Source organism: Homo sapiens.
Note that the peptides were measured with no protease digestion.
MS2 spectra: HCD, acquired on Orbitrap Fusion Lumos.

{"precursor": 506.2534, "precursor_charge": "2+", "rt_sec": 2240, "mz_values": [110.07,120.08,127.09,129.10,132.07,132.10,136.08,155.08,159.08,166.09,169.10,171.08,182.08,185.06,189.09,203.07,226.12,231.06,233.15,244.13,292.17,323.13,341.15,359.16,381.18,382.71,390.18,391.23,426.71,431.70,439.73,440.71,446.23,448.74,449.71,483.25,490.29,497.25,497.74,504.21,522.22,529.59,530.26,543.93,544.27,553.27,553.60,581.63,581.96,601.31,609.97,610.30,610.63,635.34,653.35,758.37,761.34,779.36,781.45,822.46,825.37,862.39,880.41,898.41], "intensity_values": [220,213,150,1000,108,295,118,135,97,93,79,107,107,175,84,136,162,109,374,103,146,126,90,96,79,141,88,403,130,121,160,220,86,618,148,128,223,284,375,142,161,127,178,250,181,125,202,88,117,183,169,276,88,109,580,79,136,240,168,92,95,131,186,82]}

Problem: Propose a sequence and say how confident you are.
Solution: DDKYKETL (99%)

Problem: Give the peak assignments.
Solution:
132.10 → y1
233.15 → y2
490.29 → y4
653.35 → y5
781.45 → y6
391.23 → y6++
448.74 → y7++
231.06 → b2
359.16 → b3
522.22 → b4
779.36 → b6
390.18 → b6++
880.41 → b7
440.71 → b7++
635.34 → y5-H2O
382.71 → y6-NH3++
439.73 → y7-H2O++
341.15 → b3-H2O
504.21 → b4-H2O
761.34 → b6-H2O
381.18 → b6-H2O++
862.39 → b7-H2O
431.70 → b7-H2O++
203.07 → a2
497.25 → p-H2O++
497.74 → p-NH3++
244.13 → DK internal
292.17 → KY internal
136.08 → imm. Y

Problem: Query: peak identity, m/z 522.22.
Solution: For m/z 522.22, the assignment is b4: the first 4 residues (DDKY), charge 1+.